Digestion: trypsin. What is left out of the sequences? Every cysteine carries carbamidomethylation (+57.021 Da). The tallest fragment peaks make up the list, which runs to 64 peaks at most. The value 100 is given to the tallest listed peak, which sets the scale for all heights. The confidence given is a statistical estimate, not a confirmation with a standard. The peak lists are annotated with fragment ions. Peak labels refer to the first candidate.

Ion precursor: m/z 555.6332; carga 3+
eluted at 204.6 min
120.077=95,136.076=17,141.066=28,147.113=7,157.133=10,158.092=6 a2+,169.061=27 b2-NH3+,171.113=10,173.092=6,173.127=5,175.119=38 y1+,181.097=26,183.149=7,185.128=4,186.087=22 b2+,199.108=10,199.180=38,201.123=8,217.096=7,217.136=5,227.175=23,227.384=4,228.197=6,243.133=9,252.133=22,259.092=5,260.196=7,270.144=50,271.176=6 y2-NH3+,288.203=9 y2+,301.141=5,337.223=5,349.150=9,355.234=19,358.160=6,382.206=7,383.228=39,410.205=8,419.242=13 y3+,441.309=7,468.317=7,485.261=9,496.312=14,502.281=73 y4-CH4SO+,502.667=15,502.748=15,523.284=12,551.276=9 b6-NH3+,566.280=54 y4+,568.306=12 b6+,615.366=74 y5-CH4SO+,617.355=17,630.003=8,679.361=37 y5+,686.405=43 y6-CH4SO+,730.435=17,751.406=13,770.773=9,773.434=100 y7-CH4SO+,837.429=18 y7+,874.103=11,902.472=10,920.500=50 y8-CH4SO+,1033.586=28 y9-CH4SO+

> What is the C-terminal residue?
The residue is arginine (R).

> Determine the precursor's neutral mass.
The neutral mass is 1663.878 Da, from (m/z − 1.00728) × 3.

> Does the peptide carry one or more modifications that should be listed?
The answer is yes: oxidation on M12.

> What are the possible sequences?
ANPTALLFSAIM[Oxidation]MLR (0.95)

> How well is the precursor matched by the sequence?
Expected m/z 555.6336; deviation -0.7 ppm.

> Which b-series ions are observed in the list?
b2 and b6.

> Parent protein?
Isocitrate dehydrogenase [NAD] subunit, mitochondrial (A0A3Q0KUU4), residues 293 to 307.